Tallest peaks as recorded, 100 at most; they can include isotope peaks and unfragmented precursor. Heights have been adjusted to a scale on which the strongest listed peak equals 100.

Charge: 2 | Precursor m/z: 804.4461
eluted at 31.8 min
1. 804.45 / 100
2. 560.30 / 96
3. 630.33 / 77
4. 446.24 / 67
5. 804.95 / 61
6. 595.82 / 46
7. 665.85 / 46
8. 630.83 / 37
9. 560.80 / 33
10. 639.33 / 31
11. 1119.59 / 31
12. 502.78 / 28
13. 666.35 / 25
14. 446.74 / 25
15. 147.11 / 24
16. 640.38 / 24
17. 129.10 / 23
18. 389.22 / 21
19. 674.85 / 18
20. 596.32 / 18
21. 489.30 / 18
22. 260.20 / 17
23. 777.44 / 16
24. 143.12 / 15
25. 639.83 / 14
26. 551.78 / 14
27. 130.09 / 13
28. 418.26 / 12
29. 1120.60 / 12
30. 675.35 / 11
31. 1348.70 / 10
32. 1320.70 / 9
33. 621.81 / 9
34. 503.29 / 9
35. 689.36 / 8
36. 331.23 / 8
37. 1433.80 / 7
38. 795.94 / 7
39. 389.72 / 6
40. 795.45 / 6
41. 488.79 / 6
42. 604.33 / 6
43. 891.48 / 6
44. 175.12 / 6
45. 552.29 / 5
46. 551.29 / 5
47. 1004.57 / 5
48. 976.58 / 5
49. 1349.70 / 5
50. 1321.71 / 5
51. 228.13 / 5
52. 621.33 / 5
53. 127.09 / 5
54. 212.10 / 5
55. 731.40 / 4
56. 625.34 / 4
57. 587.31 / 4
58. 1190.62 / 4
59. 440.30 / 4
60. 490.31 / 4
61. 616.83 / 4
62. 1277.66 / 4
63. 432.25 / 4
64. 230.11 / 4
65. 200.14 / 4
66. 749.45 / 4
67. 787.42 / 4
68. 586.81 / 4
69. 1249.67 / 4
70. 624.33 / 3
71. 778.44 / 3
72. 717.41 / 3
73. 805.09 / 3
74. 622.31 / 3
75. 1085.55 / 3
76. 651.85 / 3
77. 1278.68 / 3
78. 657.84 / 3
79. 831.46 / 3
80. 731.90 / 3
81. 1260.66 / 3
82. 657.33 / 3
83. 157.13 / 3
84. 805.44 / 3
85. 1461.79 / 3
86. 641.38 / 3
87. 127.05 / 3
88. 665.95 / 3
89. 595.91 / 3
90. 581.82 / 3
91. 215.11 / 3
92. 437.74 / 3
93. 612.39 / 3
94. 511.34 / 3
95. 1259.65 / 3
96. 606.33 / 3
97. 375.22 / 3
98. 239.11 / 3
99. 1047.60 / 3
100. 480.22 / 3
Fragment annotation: 147.11 -> y(1) +K, 260.20 -> y(2) +I, 331.23 -> y(3) +A, 418.26 -> y(4) +S, 489.30 -> y(5) +A, 604.33 -> y(6) +D, 717.41 -> y(7) +L, 831.46 -> y(8) +N, 440.30 -> b(3) +(cam)-RLL, 511.34 -> b(4) +A, 640.38 -> b(5) +E, 777.44 -> b(6) +H, 891.48 -> b(7) +N, 446.24 -> b(7)(2+), 1004.57 -> b(8) +L, 502.78 -> b(8)(2+), 1119.59 -> b(9) +D, 560.30 -> b(9)(2+), 1190.62 -> b(10) +A, 595.82 -> b(10)(2+), 1277.66 -> b(11) +S, 639.33 -> b(11)(2+), 1348.70 -> b(12) +A, 674.85 -> b(12)(2+), 1461.79 -> b(13) +I, 731.40 -> b(13)(2+), 129.10 -> y(1)-18, 130.09 -> y(1)-17, 587.31 -> y(6)-17, 551.29 -> b(9)-18(2+), 551.78 -> b(9)-17(2+), 586.81 -> b(10)-18(2+), 1259.65 -> b(11)-18, 630.33 -> b(11)-18(2+), 665.85 -> b(12)-18(2+), 1249.67 -> a(11), 1320.70 -> a(12), 795.45 -> precursor-18(2+), 804.45 -> precursor(2+), 200.14 -> internal NL-28, 212.10 -> internal ASA-18, 228.13 -> internal NL, 230.11 -> internal ASA, 480.22 -> internal HNLD, 446.74 -> b(7)(2+) iso1, 490.31 -> y(5) iso1, 503.29 -> b(8)(2+) iso1, 552.29 -> b(9)-17(2+) iso1, 560.80 -> b(9)(2+) iso1, 596.32 -> b(10)(2+) iso1, 630.83 -> b(11)-18(2+) iso1, 639.83 -> b(11)(2+) iso1, 641.38 -> b(5) iso1, 666.35 -> b(12)-18(2+) iso1, 675.35 -> b(12)(2+) iso1, 731.90 -> b(13)(2+) iso1, 778.44 -> b(6) iso1, 795.94 -> precursor-18(2+) iso1, 804.95 -> precursor(2+) iso1, 1120.60 -> b(9) iso1, 1260.66 -> b(11)-18 iso1, 1278.68 -> b(11) iso1, 1321.71 -> a(12) iso1, 1349.70 -> b(12) iso1
Ranked matches: {"(cam)-RLLAEHNLDASAIK": 0.45}
Neutral mass: 1606.878 Da

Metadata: Sample origin: Escherichia coli. Proteins were proteolysed with trypsin. These are HCD spectra acquired on Q Exactive.